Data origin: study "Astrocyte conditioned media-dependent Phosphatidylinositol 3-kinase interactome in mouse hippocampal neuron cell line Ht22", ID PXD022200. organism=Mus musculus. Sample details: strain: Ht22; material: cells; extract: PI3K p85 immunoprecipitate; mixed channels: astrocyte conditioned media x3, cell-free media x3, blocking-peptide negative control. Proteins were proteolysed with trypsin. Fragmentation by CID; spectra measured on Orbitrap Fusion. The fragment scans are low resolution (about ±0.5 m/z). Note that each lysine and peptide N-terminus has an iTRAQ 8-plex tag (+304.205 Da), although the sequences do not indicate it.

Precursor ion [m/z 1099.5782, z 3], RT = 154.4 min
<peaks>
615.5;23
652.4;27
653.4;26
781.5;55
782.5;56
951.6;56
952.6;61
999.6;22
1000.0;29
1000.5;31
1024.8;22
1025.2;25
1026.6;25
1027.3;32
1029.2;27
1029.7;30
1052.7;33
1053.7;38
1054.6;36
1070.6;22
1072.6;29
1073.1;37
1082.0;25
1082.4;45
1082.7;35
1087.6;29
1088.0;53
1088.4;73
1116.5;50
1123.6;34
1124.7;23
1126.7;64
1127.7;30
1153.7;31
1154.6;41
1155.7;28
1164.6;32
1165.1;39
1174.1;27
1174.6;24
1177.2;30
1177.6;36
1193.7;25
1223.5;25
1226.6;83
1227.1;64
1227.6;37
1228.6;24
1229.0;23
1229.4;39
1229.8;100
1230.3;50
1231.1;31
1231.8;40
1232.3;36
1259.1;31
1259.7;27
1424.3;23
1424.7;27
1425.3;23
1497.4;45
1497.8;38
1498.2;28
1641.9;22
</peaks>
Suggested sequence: YFPDVTVTWEVDGTTQTTGIENSK
Confidence in the match: 90%
Modified residues: only the fixed ones
Error: +12.7 ppm
Observed mass: 3295.713 Da
Stretches of unproven order: Y1-F2, P3-V7, T8-V11, D12-Q16, G19-I20, N22-K24
Assignments: 652.4 -> y(3), 781.5 -> y(4), 951.6 -> y(6), 1052.7 -> y(7), 1153.7 -> y(8), 615.5 -> b(2), 1126.7 -> b(7), 1641.9 -> b(11), 1072.6 -> b(16)++, 1259.1 -> b(20)++, 1026.6 -> y(16)-H2O++, 1177.2 -> y(19)-H2O++, 999.6 -> b(15)-H2O++ or a(6), 1127.7 -> b(7) 13C